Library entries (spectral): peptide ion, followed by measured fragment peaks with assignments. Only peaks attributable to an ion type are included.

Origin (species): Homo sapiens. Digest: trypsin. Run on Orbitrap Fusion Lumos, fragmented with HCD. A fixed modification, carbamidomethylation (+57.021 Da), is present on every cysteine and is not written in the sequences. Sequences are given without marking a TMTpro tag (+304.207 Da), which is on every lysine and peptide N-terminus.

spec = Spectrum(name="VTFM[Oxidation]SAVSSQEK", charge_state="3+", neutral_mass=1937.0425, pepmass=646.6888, ms2=[(120.08, 0.18, "imm F"), (305.21, 0.25, "cleaved tag"), (345.71, 0.17, "y(3)-H2O²⁺"), (404.28, 0.46, "b(1)"), (451.32, 0.84, "y(1)"), (505.33, 0.24, "b(2)"), (562.35, 0.15, "y(2)-H2O"), (580.36, 0.91, "y(2)"), (652.40, 1.00, "b(3)"), (691.39, 0.23, "y(3)-NH3"), (708.42, 0.30, "y(3)"), (735.44, 0.15, "b(4)-CH4SO"), (795.45, 0.24, "y(4)"), (799.43, 0.37, "b(4)"), (882.49, 0.48, "y(5)"), (886.47, 0.28, "b(5)"), (957.50, 0.54, "b(6)"), (981.56, 0.21, "y(6)"), (1056.57, 0.17, "b(7)")])
How sure: near certain

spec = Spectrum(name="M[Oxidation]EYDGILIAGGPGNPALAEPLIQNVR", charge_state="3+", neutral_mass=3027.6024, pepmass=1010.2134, ms2=[(175.12, 0.07, "y(1)"), (269.12, 0.26, "int. PGN"), (282.18, 0.11, "int. PAL"), (305.21, 0.07, "cleaved tag"), (326.15, 0.10, "int. GPGN"), (353.22, 0.06, "int. PALA"), (482.26, 0.08, "int. PALAE"), (517.29, 0.07, "b(2)-CH4SO"), (629.37, 0.07, "y(5)"), (680.36, 0.08, "b(3)-CH4SO"), (795.39, 0.19, "b(4)-CH4SO"), (839.51, 0.81, "y(7)"), (852.41, 0.42, "b(5)-CH4SO"), (965.49, 0.65, "b(6)-CH4SO"), (968.55, 0.29, "y(8)"), (1039.59, 0.66, "y(9)"), (1078.57, 0.68, "b(7)-CH4SO"), (1152.67, 0.44, "y(10)"), (1191.66, 0.37, "b(8)-CH4SO"), (1223.71, 0.13, "y(11)"), (1262.69, 0.31, "b(9)-CH4SO"), (1319.71, 0.16, "b(10)-CH4SO"), (1320.76, 1.00, "y(12)"), (1376.74, 0.23, "b(11)-CH4SO"), (1434.80, 0.09, "y(13)"), (1588.88, 0.10, "y(15)"), (1589.88, 0.15, "y(15) iso1"), (1644.85, 0.06, "b(14)-CH4SO"), (1702.92, 0.17, "y(17)"), (1773.96, 0.07, "y(18)")])
How sure: near certain

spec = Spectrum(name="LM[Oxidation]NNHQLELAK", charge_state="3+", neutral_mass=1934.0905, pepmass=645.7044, ms2=[(110.07, 0.40, "imm H"), (266.12, 0.07, "int. HQ"), (305.21, 0.14, "cleaved tag"), (390.30, 0.09, "a(1)"), (418.30, 0.19, "b(1)"), (451.32, 0.73, "y(1)"), (465.74, 0.48, "b(5)²⁺"), (494.31, 0.06, "y(6)-H2O²⁺"), (521.26, 0.17, "b(6)-NH3²⁺"), (522.36, 1.00, "y(2)"), (529.77, 0.85, "b(6)²⁺"), (565.33, 0.09, "b(2)"), (571.85, 0.09, "y(7)²⁺"), (586.31, 0.22, "b(7)²⁺"), (615.38, 0.09, "b(3)-CH4SO"), (624.37, 0.24, "p-CH4SO³⁺"), (635.44, 0.70, "y(3)"), (640.03, 0.11, "p-NH3³⁺"), (642.32, 0.09, "b(8)-NH3²⁺"), (650.84, 0.42, "b(8)²⁺"), (679.38, 0.08, "b(3)"), (707.38, 0.06, "b(9)²⁺"), (729.42, 0.36, "b(4)-CH4SO"), (746.47, 0.12, "y(4)-H2O"), (764.48, 0.73, "y(4)"), (793.42, 0.36, "b(4)"), (866.48, 0.16, "b(5)-CH4SO"), (877.57, 0.89, "y(5)"), (930.48, 0.14, "b(5)"), (988.60, 0.12, "y(6)-NH3"), (1005.63, 0.25, "y(6)")])
How sure: near certain

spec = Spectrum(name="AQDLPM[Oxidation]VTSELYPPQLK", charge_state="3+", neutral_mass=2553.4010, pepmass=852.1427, ms2=[(136.08, 0.05, "imm Y"), (217.08, 0.03, "int. SE"), (226.12, 0.05, "int. PQ"), (245.10, 0.21, "int. PM[Oxidation]"), (305.21, 0.03, "cleaved tag"), (323.17, 0.03, "int. PPQ"), (330.17, 0.02, "int. SEL"), (344.16, 0.10, "int. PM[Oxidation]V"), (376.25, 0.04, "b(1)"), (386.75, 0.03, "y(4)-NH3²⁺"), (395.26, 0.19, "y(4)²⁺"), (436.26, 0.03, "int. PPQL"), (443.79, 0.67, "y(5)²⁺"), (445.21, 0.09, "int. PM[Oxidation]VT"), (451.32, 0.23, "y(1)"), (504.31, 0.03, "b(2)"), (564.40, 0.18, "y(2)"), (619.34, 0.29, "b(3)"), (661.29, 0.03, "int. PM[Oxidation]VTSE"), (675.44, 0.04, "y(3)-NH3"), (692.46, 0.09, "y(3)"), (704.43, 0.03, "a(4)"), (731.42, 0.04, "y(10)-H2O²⁺"), (732.42, 0.99, "b(4)"), (789.52, 0.30, "y(4)"), (829.47, 0.02, "b(5)"), (886.57, 1.00, "y(5)"), (912.51, 0.03, "b(6)-CH4SO"), (976.51, 0.18, "b(6)"), (1011.58, 0.03, "b(7)-CH4SO"), (1049.63, 0.12, "y(6)"), (1075.58, 0.13, "b(7)"), (1158.61, 0.02, "b(8)-H2O"), (1176.62, 0.04, "b(8)"), (1328.70, 0.03, "b(10)-CH4SO"), (1392.70, 0.07, "b(10)"), (1441.78, 0.04, "b(11)-CH4SO"), (1505.78, 0.07, "b(11)"), (1604.84, 0.02, "b(12)-CH4SO"), (1668.84, 0.03, "b(12)")])
How sure: near certain